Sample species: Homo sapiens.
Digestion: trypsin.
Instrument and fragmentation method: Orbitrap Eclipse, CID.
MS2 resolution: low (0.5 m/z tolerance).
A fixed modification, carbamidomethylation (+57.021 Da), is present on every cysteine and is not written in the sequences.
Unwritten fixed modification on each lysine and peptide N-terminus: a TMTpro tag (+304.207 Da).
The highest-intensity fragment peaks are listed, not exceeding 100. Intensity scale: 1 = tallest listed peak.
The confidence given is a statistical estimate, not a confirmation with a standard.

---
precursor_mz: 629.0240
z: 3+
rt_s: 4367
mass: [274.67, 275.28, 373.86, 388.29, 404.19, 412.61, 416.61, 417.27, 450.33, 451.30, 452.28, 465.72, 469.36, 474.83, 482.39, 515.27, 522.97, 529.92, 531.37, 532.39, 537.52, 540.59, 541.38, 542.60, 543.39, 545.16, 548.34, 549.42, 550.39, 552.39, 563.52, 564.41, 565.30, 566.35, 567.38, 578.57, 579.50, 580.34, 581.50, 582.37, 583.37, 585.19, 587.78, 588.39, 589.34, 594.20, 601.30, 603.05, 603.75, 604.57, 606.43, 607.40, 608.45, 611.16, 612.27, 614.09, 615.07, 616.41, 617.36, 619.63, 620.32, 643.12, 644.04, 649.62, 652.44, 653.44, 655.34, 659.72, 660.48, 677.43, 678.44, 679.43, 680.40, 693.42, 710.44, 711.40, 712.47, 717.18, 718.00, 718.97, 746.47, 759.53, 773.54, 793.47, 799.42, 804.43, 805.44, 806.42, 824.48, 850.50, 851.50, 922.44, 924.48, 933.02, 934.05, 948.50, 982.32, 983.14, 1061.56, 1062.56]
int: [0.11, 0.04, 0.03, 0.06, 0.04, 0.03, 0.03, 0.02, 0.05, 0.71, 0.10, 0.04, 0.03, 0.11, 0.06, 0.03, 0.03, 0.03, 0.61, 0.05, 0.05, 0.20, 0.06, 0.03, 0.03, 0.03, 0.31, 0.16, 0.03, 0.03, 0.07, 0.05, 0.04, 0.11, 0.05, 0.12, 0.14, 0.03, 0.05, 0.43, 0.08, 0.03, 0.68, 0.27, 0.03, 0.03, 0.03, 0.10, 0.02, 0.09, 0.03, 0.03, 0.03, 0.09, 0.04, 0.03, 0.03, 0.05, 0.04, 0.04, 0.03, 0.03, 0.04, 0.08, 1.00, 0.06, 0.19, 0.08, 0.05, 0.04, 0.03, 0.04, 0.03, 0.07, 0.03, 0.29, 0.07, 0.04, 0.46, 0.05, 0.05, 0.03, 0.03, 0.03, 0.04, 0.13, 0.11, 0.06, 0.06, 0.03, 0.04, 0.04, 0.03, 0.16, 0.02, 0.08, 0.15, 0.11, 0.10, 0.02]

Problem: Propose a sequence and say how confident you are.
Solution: EALQSDLLEMK, very strong

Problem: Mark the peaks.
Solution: 451.30 (y1), 452.28 (y1 M+1), 474.83 (b6++), 531.37 (b7++), 582.37 (y2), 583.37 (y2 M+1), 587.78 (b8++), 652.44 (b9++), 711.40 (y3), 712.47 (y3 M+1), 718.00 (b10++), 746.47 (b4), 824.48 (y4), 948.50 (b6), 1061.56 (b7), 1062.56 (b7 M+1)

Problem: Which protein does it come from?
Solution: GRIP and coiled-coil domain-containing protein 2 (GCC2, Q8IWJ2), residues 855 to 865.